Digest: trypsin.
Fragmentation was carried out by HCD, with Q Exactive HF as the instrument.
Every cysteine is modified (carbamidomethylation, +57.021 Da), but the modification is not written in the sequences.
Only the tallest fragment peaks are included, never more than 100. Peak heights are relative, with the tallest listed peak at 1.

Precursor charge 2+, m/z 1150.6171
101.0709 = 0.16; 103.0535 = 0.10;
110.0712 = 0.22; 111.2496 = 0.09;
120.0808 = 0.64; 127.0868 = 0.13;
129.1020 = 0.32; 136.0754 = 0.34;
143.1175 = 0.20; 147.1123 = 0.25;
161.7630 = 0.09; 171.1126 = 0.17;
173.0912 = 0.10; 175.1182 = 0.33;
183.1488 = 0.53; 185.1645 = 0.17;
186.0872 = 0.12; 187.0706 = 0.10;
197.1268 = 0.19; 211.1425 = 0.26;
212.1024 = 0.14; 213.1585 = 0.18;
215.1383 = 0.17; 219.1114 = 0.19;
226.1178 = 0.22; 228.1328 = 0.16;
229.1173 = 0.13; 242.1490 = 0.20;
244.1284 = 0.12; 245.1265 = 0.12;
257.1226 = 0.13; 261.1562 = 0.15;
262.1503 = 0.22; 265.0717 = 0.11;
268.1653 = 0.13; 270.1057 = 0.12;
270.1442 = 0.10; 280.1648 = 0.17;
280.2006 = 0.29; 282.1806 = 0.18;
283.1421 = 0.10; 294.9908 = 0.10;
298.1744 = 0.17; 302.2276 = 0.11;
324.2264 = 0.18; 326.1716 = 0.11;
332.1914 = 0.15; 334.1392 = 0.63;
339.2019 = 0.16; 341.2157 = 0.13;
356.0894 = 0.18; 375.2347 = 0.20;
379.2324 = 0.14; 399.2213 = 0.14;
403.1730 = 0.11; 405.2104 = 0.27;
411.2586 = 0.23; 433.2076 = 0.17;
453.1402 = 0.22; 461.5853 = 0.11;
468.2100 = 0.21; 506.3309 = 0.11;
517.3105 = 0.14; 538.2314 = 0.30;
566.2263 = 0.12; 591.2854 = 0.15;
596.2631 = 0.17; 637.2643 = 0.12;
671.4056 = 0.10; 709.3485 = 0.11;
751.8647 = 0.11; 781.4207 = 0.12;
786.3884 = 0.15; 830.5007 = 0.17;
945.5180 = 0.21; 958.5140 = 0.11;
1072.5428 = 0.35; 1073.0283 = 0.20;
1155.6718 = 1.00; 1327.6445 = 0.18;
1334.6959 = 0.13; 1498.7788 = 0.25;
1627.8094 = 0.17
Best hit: AFDVLQQDNLPLDSLLAAISR isolated at M+1, 70%; AFDVLQQDDLPLDSLLAAISR, 20%
Different peptides fit this precursor.
Observed mass: 2299.220 Da (M+1 peak)
Peaks accounted for under the best match: [(101.0709, "Imm-Q"), (120.0808, "Imm-F"), (175.1182, "y1"), (219.1114, "b2"), (245.1265, "y2-NH3"), (262.1503, "y2"), (324.2264, "internal LPL"), (326.1716, "internal PLD"), (334.1392, "b3"), (341.2157, "internal VLQ"), (375.2347, "y3"), (405.2104, "a4"), (433.2076, "b4"), (517.3105, "y5"), (830.5007, "y8"), (1155.6718, "y11")]